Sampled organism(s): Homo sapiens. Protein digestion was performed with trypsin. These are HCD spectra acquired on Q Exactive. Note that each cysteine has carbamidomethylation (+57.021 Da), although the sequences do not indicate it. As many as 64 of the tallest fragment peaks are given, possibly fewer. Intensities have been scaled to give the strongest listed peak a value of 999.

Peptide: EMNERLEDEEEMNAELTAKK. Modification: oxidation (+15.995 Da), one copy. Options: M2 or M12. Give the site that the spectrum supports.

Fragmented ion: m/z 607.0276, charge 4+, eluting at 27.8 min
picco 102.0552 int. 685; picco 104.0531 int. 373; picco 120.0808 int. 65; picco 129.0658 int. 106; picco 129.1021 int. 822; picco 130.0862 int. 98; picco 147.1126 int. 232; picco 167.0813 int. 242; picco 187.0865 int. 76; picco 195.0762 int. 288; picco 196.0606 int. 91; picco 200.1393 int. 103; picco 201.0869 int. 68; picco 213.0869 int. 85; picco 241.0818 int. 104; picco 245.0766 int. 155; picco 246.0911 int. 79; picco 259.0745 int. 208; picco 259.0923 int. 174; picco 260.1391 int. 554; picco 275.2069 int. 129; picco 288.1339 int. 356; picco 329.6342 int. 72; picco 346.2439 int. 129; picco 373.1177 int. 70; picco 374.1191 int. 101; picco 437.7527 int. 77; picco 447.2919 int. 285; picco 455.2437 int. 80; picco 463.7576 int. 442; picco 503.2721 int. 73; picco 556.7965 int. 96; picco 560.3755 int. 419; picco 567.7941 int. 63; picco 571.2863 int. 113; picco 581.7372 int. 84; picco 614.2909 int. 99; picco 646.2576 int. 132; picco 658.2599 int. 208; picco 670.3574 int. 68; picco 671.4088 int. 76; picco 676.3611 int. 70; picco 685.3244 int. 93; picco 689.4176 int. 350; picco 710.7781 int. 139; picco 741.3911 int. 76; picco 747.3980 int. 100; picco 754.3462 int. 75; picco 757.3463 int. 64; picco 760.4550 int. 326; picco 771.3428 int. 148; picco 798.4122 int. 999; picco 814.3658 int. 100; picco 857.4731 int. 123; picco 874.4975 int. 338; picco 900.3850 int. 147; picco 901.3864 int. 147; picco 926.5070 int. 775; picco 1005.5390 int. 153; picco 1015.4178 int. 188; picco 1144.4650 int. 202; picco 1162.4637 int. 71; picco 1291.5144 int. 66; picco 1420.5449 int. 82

There is a fit between b10(2+) at 646.2576, b11(2+) at 710.7781 and y9 at 1005.5390 and M2, and none between b10(2+) at 646.2576, b11(2+) at 710.7781 and y9 at 1005.5390 and M12. With the modification at M2, the peptide reads EM(+15.99)NERLEDEEEMNAELTAKK.

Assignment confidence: 99%
Fragment matches: y1-18 129.1021, a1 102.0552, y5 560.3755, Imm-M 104.0531, y6 689.4176, y8 874.4975, y7 760.4550, y4 447.2919, y1 147.1126, b5-18 658.2599, b2-18 259.0745, b9-18 1144.4650, b8-18 1015.4178, int. EE 259.0923, int. ED 245.0766, y9 1005.5390, b6-18 771.3428, b7-18 iso1 901.3864, b7-18 900.3850, b11(2+) 710.7781, b10(2+) 646.2576, y2 275.2069, y3 346.2439, y8-17 857.4731, int. EE-18 241.0818, int. AK 200.1393, int. EDE 374.1191, y1-17 130.0862, b2-64 213.0869, b9(2+) 581.7372, b11 1420.5449, int. MN 246.0911, y8(2+) 437.7527, y6-18 671.4088, y13(2+) 754.3462, y9(2+) 503.2721, b5-18(2+) 329.6342, b9 1162.4637, b3-18 373.1177, int. AE 201.0869, b10 1291.5144, y10(2+) 567.7941
Another precursor seems to contribute: TWKGAVYGGFK (2+), giving b2 288.1339, y5 571.2863, y6 670.3574, y7 741.3911, y8 798.4122, y9 926.5070